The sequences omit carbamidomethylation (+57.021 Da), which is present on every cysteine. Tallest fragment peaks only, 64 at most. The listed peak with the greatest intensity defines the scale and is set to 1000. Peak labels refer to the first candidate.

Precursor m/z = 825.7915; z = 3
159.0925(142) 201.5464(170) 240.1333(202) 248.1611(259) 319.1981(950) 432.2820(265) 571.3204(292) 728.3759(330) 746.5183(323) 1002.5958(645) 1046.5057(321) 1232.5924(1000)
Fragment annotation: y2 at 248.16, y3 at 319.20, y4 at 432.28, y9 at 1002.60, b11 at 1232.59, immonium W at 159.09
Call: VLGRDVYNEGEKLAWSIIIATK (0.90)
Error: -0.3 ppm
Share of listed intensity explained: 67%
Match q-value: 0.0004
Order taken from the database: V1-E11, K12-L13, A14-I18, T21-K22

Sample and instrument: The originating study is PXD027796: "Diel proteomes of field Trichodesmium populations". Sample conditions: organism: Trichodesmium; material: colonies of mixed morphology; setting: open ocean surface, subtropical Atlantic; extract: SDS protein extract, tryptic digest. The digestion used trypsin. The instrument used was Q Exactive HF.